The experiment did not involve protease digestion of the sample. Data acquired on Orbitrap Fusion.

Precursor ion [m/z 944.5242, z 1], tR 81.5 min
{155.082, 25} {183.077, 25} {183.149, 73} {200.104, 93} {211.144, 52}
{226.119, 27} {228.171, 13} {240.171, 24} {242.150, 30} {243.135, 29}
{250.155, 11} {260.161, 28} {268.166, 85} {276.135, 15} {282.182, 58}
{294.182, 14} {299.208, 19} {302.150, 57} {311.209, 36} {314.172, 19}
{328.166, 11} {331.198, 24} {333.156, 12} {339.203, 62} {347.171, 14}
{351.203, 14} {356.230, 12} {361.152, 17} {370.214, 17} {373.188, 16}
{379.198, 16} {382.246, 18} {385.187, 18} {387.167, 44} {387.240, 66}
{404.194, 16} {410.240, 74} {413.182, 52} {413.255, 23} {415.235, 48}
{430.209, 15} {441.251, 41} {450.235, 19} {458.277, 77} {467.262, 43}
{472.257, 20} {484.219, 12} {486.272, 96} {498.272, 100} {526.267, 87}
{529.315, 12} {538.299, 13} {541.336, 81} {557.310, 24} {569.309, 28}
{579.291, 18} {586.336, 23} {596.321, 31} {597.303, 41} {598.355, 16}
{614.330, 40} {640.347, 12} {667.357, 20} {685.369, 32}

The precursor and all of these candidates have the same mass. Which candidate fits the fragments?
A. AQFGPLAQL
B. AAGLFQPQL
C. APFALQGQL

A

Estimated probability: 0.99
Annotated peaks: y2 = 260.161 | y3 = 331.198 | y5 = 541.336 | y6 = 598.355 | b2 = 200.104 | b3 = 347.171 | b4 = 404.194 | b6 = 614.330 | b7 = 685.369 | y2-18 = 242.150 | b4-17 = 387.167 | b5-17 = 484.219 | b6-18 = 596.321 | b6-17 = 597.303 | b7-18 = 667.357 | a6 = 586.336 | internal GPL = 268.166 | internal PLA = 282.182 | internal FGP = 302.150 | internal QFG = 333.156 | internal GPLA = 339.203 | internal PLAQ = 410.240 | internal FGPL = 415.235 | internal QFGP = 430.209